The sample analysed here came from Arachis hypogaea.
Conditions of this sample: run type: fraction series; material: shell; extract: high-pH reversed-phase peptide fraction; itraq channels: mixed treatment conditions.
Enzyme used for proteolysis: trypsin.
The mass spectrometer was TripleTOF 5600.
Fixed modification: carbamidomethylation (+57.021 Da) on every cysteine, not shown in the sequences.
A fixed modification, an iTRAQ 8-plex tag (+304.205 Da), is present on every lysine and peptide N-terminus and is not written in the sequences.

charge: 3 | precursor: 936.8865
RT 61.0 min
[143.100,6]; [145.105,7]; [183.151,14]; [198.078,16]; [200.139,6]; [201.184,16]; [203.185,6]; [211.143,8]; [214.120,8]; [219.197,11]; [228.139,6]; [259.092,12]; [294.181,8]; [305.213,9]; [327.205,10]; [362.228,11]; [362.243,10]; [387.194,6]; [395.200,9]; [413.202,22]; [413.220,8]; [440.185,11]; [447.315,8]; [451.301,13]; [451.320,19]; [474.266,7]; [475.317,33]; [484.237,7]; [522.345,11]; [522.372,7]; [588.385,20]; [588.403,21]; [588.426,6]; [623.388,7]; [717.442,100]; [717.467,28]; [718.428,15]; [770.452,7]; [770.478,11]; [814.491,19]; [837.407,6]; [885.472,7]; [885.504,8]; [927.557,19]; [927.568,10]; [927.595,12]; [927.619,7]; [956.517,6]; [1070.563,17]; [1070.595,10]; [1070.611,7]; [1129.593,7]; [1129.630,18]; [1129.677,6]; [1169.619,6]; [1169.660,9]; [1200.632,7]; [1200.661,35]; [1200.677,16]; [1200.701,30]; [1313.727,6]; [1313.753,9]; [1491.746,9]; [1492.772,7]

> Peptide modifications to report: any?
No, none to report.

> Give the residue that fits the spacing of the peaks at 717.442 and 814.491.
Observed difference: 97.049. Matching residue: proline (P). Residue mass: 97.053.

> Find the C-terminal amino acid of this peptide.
Lysine, symbol K.

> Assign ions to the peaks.
451.320 y1 +K, 770.478 y4 +FTA, 885.504 y5 +D, 956.517 y6 +A, 1070.563 y7 +N, 1169.660 y8 +V, 362.228 b1 +G, 475.317 b2 +I, 588.403 b3 +I, 717.442 b4 +E, 814.491 b5 +P, 927.568 b6 +I, 1129.630 b8 +SD, 1200.677 b9 +A, 1313.753 b10 +I, 447.315 a2, 413.202 internal PISD, 484.237 internal PISDA, 305.213 cleaved tag

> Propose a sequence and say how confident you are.
GIIEPISDAIVNLVNADFTAK (prob. 99%)

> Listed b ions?
b1, b2, b3, b4, b5, b6, b8, b9 and b10.